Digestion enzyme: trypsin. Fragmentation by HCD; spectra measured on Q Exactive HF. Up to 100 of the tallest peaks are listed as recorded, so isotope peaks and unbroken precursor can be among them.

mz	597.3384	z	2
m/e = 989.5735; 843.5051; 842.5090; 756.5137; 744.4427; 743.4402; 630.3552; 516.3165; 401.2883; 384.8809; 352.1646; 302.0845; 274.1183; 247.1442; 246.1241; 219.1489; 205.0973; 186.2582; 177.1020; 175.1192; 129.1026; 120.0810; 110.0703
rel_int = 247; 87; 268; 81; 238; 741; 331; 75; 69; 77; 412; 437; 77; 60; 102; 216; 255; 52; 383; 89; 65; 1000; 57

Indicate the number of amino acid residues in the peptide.
10 residues.

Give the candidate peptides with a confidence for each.
GFFVLNDILR
Estimated probability: 99%

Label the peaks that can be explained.
| m/z | ion |
|---|---|
| 175.1192 | y1 |
| 401.2883 | y3 |
| 516.3165 | y4 |
| 630.3552 | y5 |
| 743.4402 | y6 |
| 842.5090 | y7 |
| 989.5735 | y8 |
| 205.0973 | b2 |
| 352.1646 | b3 |
| 177.1020 | a2 |
| 219.1489 | internal-FV-CO |
| 247.1442 | internal-FV |
| 120.0810 | imm(F) |
| 744.4427 | y6 isotope |
| 843.5051 | y7 isotope |

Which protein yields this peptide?
RNA-binding protein-like (Q9FJK5), residues 123 to 132; the same sequence is also encoded elsewhere (other genes: 3).

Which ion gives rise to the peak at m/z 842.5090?
m/z 842.5090 is due to y7, that is, the last 7 residues (VLNDILR), charge 1+.